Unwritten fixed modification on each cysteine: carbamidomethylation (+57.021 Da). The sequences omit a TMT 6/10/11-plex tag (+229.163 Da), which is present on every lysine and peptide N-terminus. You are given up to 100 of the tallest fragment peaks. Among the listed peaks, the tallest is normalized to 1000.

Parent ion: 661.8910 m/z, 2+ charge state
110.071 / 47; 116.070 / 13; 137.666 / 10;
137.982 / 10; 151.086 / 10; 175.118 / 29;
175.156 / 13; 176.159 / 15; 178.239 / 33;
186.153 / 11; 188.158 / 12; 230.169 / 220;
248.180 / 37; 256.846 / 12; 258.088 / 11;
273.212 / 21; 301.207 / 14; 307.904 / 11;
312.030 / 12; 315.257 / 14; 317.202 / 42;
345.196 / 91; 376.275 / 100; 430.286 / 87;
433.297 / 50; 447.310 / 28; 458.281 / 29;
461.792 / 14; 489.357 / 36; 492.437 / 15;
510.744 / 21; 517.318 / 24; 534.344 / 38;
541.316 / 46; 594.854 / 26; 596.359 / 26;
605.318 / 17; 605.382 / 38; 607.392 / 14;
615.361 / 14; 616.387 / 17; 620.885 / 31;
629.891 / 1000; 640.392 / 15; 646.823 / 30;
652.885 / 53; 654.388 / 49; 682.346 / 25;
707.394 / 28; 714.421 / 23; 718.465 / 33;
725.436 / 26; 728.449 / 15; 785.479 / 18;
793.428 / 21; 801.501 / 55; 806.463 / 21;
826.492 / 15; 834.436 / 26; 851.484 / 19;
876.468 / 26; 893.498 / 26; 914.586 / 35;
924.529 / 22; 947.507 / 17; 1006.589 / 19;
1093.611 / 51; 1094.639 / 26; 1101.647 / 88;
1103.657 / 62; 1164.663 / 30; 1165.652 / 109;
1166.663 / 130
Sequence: SLSVMEAK
Confidence in the match: confident
Mods: only the fixed ones
Formula: C52[13C]8H105N11[15N]2O17S
Calculated monoisotopic mass: 1321.7681 Da
Precursor mass error: -0.5 ppm
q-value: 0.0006
Protein's organism: Felis catus
Peaks accounted for: 230.17 [whole tag], 317.20 [b1], 345.20 [y4-H2O²⁺], 376.28 [y1], 430.29 [b2], 447.31 [y2], 517.32 [b3], 616.39 [b4], 652.89 [precursor-H2O²⁺], 707.39 [y4], 806.46 [y5], 876.47 [b6], 893.50 [y6], 947.51 [b7], 1006.59 [y7]
Likely interfering peptide: GITNLGYK/2 at m/z 662.40, with 596.36 [y3], 615.36 [b4], 728.45 [b5], 924.53 [y6]

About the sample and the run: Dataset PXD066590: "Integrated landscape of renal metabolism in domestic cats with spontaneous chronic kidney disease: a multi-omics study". Species of origin: Felis catus. Tissue bead-beaten in RIPA, spiked with beta-lactoglobulin, reduced, alkylated, acetone precipitated, trypsin/Lys-C digested, TMT 6-plex labelled, pooled, RP and SCX cleaned; nanoLC-MS/MS on Orbitrap Fusion Lumos, three injections per TMT set. The sample: material: kidney cortex. enzyme=trypsin. Measurements were performed with Orbitrap Fusion Lumos as the instrument.